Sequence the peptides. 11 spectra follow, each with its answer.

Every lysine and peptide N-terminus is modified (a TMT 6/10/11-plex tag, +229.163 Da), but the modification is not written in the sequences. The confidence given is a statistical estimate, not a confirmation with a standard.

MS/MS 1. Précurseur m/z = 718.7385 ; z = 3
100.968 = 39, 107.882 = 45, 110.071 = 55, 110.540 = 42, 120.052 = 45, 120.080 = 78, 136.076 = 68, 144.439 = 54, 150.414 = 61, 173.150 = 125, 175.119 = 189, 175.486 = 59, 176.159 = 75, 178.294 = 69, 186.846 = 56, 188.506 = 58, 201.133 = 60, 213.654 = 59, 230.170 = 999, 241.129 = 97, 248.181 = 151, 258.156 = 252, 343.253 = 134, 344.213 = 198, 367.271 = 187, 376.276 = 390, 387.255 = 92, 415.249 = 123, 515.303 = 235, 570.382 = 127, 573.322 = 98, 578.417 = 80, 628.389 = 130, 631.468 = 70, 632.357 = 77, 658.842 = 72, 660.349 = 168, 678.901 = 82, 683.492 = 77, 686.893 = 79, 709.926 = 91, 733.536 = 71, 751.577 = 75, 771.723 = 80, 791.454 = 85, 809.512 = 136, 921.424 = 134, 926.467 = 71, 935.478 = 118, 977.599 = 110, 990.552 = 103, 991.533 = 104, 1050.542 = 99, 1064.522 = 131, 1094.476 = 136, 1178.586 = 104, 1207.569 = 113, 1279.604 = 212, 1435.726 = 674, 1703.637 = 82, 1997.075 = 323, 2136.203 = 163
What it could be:
  NASASFQELEDKK, probability 0.99
Protein's organism: Canis lupus; Precursor neutral mass: 2153.194 Da
Assignments: 376.276 y1, 733.536 y2, 367.271 y2++, 977.599 y4, 791.454 y9++, 344.213 b1, 415.249 b2, 573.322 b4, 660.349 b5, 935.478 b7, 1064.522 b8, 387.255 a2, 632.357 a5, 120.080 immonium F, 230.170 whole tag

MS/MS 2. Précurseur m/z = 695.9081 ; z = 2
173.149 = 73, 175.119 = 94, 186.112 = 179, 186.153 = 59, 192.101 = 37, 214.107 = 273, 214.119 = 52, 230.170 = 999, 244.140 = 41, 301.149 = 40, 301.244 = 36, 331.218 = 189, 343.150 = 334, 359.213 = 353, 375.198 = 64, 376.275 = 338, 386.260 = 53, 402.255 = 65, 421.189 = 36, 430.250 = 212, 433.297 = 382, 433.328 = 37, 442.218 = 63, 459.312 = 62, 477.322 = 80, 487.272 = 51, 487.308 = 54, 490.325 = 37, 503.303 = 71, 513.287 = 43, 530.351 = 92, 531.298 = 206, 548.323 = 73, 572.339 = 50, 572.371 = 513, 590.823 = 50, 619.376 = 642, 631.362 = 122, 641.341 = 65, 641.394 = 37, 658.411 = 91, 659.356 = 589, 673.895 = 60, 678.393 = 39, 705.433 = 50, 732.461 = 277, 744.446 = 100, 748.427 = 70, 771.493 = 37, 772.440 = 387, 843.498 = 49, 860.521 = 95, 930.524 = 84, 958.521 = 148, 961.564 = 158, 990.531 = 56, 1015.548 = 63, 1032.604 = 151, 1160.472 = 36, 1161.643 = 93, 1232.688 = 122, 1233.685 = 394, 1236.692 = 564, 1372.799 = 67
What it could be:
  EATQLWGK, probability 0.99
Protein's organism: Canis lupus; Precursor neutral mass: 1389.802 Da
Assignments: 376.275 y1, 433.297 y2, 619.376 y3, 732.461 y4, 860.521 y5, 961.564 y6, 1032.604 y7, 359.213 b1, 430.250 b2, 531.298 b3, 659.356 b4, 772.440 b5, 958.521 b6, 1015.548 b7, 843.498 y5-NH3, 513.287 b3-H2O, 641.341 b4-H2O, 331.218 a1, 402.255 a2, 503.303 a3, 631.362 a4, 744.446 a5, 930.524 a6, 301.149 internal ATQ, 230.170 whole tag

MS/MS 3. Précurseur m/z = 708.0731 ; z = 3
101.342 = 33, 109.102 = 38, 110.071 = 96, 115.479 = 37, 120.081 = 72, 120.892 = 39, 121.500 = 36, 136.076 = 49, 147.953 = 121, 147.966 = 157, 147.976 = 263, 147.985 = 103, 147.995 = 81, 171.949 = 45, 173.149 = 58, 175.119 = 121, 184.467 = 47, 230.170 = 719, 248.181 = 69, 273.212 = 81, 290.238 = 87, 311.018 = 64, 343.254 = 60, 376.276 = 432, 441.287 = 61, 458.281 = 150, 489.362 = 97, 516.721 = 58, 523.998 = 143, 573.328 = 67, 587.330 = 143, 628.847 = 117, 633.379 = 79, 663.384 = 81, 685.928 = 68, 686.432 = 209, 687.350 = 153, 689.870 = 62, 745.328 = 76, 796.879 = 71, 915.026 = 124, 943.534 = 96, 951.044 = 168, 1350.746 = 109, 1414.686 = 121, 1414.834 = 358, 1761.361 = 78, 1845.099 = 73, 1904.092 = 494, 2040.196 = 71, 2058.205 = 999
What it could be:
  LDNDKEM(+15.99)LEALK, probability 0.90
Protein's organism: Canis lupus; Precursor neutral mass: 2121.197 Da
Assignments: 376.276 y1, 489.362 y2, 343.254 b1, 458.281 b2, 687.350 b4, 587.330 b6++, 230.170 whole tag

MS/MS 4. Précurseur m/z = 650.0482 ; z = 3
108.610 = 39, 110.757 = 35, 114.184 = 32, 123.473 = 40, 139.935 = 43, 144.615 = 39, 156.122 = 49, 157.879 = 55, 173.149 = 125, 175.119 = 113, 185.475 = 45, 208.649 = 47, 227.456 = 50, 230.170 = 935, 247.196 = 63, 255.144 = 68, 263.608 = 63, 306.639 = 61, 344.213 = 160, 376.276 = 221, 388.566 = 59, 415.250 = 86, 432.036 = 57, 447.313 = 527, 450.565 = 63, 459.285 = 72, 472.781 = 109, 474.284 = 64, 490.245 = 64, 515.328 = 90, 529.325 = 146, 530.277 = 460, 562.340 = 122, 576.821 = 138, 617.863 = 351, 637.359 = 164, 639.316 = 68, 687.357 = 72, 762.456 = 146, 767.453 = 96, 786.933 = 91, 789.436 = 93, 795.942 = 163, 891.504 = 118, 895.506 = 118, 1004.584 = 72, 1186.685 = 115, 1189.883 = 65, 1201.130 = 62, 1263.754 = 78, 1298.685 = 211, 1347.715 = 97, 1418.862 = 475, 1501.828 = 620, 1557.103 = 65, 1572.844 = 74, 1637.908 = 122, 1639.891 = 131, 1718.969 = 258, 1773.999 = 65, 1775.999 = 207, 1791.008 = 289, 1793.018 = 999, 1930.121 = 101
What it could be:
  NADGKIESLDAK, probability 0.99
Protein's organism: Canis lupus; Precursor neutral mass: 1947.123 Da
Assignments: 376.276 y1, 447.313 y2, 562.340 y3, 762.456 y5, 891.504 y6, 1004.584 y7, 1418.862 y9, 767.453 y10++, 344.213 b1, 415.250 b2, 530.277 b3, 472.781 b5++, 529.325 b6++, 1186.685 b7, 637.359 b8++, 1501.828 b10, 786.933 b11++, 230.170 whole tag

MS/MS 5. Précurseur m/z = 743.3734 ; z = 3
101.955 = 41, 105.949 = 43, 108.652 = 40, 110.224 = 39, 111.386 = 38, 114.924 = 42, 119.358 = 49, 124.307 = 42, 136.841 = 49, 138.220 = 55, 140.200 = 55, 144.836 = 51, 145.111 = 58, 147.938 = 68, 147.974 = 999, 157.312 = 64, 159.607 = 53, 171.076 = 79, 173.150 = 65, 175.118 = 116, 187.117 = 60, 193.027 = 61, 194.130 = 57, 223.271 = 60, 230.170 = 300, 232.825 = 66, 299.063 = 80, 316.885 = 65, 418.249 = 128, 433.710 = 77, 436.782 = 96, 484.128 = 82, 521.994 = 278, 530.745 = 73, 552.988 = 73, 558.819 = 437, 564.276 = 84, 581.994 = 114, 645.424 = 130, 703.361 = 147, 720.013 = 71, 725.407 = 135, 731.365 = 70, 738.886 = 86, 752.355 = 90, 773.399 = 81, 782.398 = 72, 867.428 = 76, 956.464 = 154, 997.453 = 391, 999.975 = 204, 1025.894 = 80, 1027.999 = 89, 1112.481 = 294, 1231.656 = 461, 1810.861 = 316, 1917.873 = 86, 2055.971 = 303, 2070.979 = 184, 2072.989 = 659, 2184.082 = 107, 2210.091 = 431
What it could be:
  STPKEDDSSASTSQSSR, probability 0.99
Protein's organism: Canis lupus; Precursor neutral mass: 2227.098 Da
Assignments: 175.118 y1, 564.276 y5, 752.355 y7, 997.453 y10, 1112.481 y11, 1810.861 y15, 956.464 y16++, 418.249 b2, 436.782 b4++, 558.819 b6++, 1231.656 b7, 703.361 b9++, 738.886 b10++, 782.398 b11++, 773.399 b11-H2O++, 867.428 b13-H2O++, 230.170 whole tag

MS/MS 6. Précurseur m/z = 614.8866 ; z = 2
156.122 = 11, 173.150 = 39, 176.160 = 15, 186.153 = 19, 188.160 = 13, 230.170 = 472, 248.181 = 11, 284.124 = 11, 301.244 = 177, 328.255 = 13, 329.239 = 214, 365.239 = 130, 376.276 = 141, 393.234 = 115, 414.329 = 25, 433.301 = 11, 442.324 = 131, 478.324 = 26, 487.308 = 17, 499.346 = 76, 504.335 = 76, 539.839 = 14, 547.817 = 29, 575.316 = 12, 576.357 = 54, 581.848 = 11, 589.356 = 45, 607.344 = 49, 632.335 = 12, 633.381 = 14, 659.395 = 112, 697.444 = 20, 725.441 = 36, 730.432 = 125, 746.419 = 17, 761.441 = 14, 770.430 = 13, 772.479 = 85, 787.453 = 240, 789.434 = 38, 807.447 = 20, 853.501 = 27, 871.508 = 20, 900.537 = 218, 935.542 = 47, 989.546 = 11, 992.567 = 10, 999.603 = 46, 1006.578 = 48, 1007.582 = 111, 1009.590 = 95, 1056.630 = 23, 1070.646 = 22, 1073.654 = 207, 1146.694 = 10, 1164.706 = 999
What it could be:
  VLGPEQK, probability 0.99
Protein's organism: Canis lupus; Precursor neutral mass: 1227.759 Da
Assignments: 376.276 y1, 504.335 y2, 633.381 y3, 730.432 y4, 787.453 y5, 900.537 y6, 329.239 b1, 442.324 b2, 499.346 b3, 725.441 b5, 853.501 b6, 487.308 y2-NH3, 770.430 y5-NH3, 301.244 a1, 414.329 a2, 697.444 a5, 284.124 internal GPE, 230.170 whole tag

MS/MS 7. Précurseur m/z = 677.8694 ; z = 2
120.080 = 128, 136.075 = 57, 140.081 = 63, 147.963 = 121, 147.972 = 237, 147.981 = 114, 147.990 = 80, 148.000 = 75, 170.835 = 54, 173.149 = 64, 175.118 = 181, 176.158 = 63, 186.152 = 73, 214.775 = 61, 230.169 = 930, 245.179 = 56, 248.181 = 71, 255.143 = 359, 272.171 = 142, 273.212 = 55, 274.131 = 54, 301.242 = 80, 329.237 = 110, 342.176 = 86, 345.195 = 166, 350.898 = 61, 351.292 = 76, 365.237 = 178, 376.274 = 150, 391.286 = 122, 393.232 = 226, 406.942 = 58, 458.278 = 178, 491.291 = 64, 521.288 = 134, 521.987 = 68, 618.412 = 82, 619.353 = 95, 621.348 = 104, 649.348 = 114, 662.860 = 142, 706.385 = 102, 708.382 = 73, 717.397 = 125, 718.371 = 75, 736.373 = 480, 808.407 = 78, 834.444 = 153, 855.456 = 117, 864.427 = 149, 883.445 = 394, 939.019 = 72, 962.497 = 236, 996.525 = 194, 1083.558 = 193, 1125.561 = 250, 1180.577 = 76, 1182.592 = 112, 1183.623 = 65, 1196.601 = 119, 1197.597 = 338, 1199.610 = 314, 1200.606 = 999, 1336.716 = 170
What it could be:
  YQQSFLSPR, probability 0.99
Protein's organism: Canis lupus; Precursor neutral mass: 1353.724 Da
Assignments: 175.118 y1, 272.171 y2, 619.353 y5, 706.385 y6, 834.444 y7, 962.497 y8, 393.232 b1, 521.288 b2, 649.348 b3, 736.373 b4, 883.445 b5, 996.525 b6, 1083.558 b7, 255.143 y2-NH3, 342.176 y3-NH3, 718.371 b4-H2O, 365.237 a1, 621.348 a3, 708.382 a4, 855.456 a5, 120.080 immonium F, 136.075 immonium Y, 230.169 whole tag

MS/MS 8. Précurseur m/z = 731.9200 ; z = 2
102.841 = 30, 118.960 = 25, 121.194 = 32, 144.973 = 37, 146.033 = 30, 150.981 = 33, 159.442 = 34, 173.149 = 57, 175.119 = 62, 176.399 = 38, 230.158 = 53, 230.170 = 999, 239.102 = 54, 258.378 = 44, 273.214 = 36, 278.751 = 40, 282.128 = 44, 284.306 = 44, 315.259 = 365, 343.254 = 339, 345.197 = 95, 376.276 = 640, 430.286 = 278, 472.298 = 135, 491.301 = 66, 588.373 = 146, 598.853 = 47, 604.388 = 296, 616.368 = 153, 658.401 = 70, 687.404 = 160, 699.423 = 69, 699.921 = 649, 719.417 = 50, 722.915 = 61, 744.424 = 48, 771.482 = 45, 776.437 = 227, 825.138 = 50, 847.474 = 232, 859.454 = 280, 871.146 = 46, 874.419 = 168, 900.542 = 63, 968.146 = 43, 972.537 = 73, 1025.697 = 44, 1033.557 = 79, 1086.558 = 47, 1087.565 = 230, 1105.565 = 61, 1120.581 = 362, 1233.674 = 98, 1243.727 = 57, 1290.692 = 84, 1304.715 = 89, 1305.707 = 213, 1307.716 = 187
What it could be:
  ISWAGDLDK, probability 0.99
Precursor neutral mass: 1461.825 Da
Assignments: 376.276 y1, 491.301 y2, 604.388 y3, 719.417 y4, 776.437 y5, 847.474 y6, 1033.557 y7, 1120.581 y8, 343.254 b1, 430.286 b2, 616.368 b3, 687.404 b4, 744.424 b5, 859.454 b6, 972.537 b7, 1087.565 b8, 315.259 a1, 588.373 a3, 722.915 prec-H2O++, 230.170 whole tag

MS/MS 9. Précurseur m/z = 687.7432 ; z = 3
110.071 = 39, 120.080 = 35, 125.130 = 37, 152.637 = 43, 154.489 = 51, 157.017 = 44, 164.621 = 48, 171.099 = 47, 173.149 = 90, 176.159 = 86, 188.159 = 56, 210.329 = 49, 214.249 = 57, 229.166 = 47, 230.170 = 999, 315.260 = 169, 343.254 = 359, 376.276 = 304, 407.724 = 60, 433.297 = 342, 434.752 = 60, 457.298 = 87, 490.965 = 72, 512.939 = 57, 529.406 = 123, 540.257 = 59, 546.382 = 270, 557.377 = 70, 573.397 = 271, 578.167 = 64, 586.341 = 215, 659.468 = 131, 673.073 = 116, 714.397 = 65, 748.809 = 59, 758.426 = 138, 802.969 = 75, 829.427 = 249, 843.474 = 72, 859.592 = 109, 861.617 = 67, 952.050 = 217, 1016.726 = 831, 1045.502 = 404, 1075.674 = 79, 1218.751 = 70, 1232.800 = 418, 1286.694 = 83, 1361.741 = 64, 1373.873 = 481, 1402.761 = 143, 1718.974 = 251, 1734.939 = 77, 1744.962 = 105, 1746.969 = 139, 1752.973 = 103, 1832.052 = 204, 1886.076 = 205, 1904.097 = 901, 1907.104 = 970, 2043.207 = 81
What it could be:
  LNEQDTDKLLGK, probability 0.99
Precursor neutral mass: 2060.208 Da
Assignments: 376.276 y1, 433.297 y2, 546.382 y3, 659.468 y4, 1016.726 y5, 1232.800 y7, 802.969 y10++, 1718.974 y11, 343.254 b1, 457.298 b2, 586.341 b3, 714.397 b4, 829.427 b5, 1045.502 b7, 1402.761 b8, 758.426 b9++, 843.474 b11++, 557.377 y6-H2O++, 315.260 a1, 230.170 whole tag

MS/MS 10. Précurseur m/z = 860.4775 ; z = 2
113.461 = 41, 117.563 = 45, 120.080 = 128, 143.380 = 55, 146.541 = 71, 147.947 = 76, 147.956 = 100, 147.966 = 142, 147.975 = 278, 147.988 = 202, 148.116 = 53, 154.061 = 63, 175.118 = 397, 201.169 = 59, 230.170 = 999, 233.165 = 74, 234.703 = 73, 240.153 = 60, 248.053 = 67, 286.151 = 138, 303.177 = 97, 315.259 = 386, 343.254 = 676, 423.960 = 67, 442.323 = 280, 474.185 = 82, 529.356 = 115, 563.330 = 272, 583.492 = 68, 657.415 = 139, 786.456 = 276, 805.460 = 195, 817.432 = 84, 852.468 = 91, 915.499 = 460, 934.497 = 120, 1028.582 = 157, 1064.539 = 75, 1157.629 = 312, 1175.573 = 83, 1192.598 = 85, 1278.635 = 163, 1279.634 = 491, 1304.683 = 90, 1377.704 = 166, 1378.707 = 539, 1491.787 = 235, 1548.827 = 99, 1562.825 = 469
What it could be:
  LVSQEEIEFIQR, probability 0.99
Precursor neutral mass: 1718.940 Da
Assignments: 175.118 y1, 303.177 y2, 563.330 y4, 805.460 y6, 934.497 y7, 1278.635 y10, 1377.704 y11, 343.254 b1, 442.323 b2, 529.356 b3, 657.415 b4, 786.456 b5, 915.499 b6, 1028.582 b7, 1157.629 b8, 1304.683 b9, 286.151 y2-NH3, 315.259 a1, 474.185 internal SQEE, 120.080 immonium F, 230.170 whole tag

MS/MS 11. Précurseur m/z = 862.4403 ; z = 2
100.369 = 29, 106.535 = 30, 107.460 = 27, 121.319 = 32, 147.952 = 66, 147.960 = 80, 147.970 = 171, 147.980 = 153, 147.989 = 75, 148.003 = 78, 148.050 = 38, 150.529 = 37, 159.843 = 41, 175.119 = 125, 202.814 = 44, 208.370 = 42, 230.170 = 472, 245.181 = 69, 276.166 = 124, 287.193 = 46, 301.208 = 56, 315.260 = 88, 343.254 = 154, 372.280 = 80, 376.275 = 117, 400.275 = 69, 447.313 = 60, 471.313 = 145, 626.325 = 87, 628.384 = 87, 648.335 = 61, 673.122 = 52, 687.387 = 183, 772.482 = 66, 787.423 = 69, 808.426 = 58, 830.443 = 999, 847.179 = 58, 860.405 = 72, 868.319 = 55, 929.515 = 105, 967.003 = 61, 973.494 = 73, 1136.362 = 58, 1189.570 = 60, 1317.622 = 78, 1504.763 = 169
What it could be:
  LQSEIEM(+15.99)AATETR, probability 0.99
Precursor neutral mass: 1722.866 Da
Assignments: 175.119 y1, 276.166 y2, 648.335 y6, 343.254 b1, 471.313 b2, 687.387 b4, 929.515 b6, 860.405 y8-CH4SO, 973.494 y9-CH4SO, 1189.570 y11-CH4SO, 1317.622 y12-CH4SO, 315.260 a1, 830.443 prec-CH4SO++, 230.170 whole tag

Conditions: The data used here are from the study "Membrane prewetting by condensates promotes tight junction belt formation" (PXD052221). Sampled organism(s): Canis lupus familiaris. Time-resolved APEX2 proximity proteomics of ZO-1 in MDCK-II cells after a calcium switch, to follow how tight junction composition changes during belt assembly. Samples are compared with the calcium-depleted state (time zero) using TMT10plex labelling. APEX2 biotin-phenol labelling, SP3 digestion with trypsin, TMT10plex labelling, high-pH fractionation into 6 fractions, nanoLC on Orbitrap Fusion Lumos, data-dependent acquisition. Protein digestion was performed with trypsin. Data were collected on Orbitrap Fusion Lumos.